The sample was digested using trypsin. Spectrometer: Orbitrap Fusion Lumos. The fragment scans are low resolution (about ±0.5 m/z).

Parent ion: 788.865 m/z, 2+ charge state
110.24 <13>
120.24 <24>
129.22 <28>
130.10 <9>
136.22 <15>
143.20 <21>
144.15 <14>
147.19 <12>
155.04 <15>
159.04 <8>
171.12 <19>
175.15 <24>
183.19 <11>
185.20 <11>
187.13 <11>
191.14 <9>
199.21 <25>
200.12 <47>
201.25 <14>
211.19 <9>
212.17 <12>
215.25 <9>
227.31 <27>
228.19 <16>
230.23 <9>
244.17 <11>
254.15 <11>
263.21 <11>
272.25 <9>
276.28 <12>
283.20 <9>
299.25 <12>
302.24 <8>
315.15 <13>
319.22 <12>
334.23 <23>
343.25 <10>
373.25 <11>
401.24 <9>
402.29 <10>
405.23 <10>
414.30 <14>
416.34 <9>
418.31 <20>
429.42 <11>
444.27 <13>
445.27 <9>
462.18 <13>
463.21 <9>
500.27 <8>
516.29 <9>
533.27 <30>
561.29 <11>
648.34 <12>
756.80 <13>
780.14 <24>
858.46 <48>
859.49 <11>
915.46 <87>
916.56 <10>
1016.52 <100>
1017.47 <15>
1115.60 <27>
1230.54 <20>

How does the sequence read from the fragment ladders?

The precursor ion (m/z 788.865, charge 2+) has a neutral mass of 1575.715 Da.

y ions: C-terminus first, starting mass water plus a proton (19.018):
y1 175.15: +156.13 = R
y3 418.31: +243.16 = possibly D + K/Q, or E + N, or G + W, or R + S (order not shown)
y4 533.27: +114.96 = D
y5 648.34: +115.07 = D
y7 858.46: +210.12 = possibly L/I + P (order not shown)
y8 915.46: +57.00 = G
y9 1016.52: +101.06 = T
y10 1115.60: +99.08 = V
y11 1230.54: +114.94 = D
MH+ - last y ion: 346.18 = possibly C(+57.02) + W (order not shown)

For the b series, read from the N-terminus and start from a proton (1.007):
b? 129.22: +128.21 = possibly K/Q, or A + G (order not shown)
b? 200.12: +70.90 = A
b? 462.18: +262.06 = possibly D + F, or D + M(+15.99), or M + M, or V + Y (order not shown)
b? 561.29: +99.11 = V

b 200.12 plus y 1230.54 differs from the neutral mass plus two protons by 147.07 = F

Partial sequence: (128.21 Da)AFDVTG(210.12 Da)DD(243.16 Da)R.

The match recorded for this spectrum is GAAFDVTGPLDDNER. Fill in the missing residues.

128.21: GA, 128.059 by calculation
210.12: PL, 210.137 by calculation
243.16: NE, 243.086 by calculation
Calculated mass 1575.717 Da; observed 1575.715 Da.

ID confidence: 99%
Ion assignments: 175.15 y1 +R, 418.31 y3 +NE, 533.27 y4 +D, 648.34 y5 +D, 858.46 y7 +PL, 915.46 y8 +G, 1016.52 y9 +T, 1115.60 y10 +V, 1230.54 y11 +D, 129.22 b2 +GA, 200.12 b3 +A, 462.18 b5 +FD, 561.29 b6 +V, 401.24 y3-NH3, 516.29 y4-NH3, 444.27 b5-H2O, 319.22 a4, 780.14 precursor-H2O^2, 120.24 imm. F, 859.49 y7 13C, 916.56 y8 13C, 1017.47 y9 13C